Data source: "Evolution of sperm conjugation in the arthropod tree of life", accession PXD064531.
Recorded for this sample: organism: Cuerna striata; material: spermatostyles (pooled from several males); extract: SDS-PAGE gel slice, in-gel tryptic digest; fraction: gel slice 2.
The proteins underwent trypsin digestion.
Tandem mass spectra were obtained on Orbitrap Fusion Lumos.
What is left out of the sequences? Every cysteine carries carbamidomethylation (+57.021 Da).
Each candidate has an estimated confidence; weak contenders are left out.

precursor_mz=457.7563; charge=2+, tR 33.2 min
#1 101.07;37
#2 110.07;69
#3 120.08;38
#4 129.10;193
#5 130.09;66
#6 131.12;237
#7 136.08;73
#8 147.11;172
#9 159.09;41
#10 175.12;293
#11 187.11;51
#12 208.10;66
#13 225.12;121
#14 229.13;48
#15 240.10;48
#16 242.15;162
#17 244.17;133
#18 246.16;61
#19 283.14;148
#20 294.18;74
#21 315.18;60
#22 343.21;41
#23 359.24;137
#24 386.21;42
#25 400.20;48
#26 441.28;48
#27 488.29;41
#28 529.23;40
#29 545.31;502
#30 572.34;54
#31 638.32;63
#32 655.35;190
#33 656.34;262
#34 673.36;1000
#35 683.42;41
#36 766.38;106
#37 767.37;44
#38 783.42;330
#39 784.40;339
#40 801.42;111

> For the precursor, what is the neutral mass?
A neutral mass of 913.498 Da follows from (m/z − 1.00728) × 2.

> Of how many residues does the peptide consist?
Residues: 8.

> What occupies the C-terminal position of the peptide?
Arginine (R)

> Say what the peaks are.
y1	175.12
b2-17	225.12
y2-17	229.13
b2	242.15
y2	246.16
y3	359.24
y4	488.29
y5	545.31
y6-18	655.35
y6-17	656.34
y6	673.36
y7-17	784.40
y7	801.42

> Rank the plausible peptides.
{"LQQGELAR": 0.99}

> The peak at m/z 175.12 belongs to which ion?
mz=175.12; ion=y1; description=the last residue (R), charge 1+

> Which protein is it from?
Dynein heavy chain tail domain-containing protein (g.7483, A0A1B6F4I7, Cuerna arida), residues 477 to 484.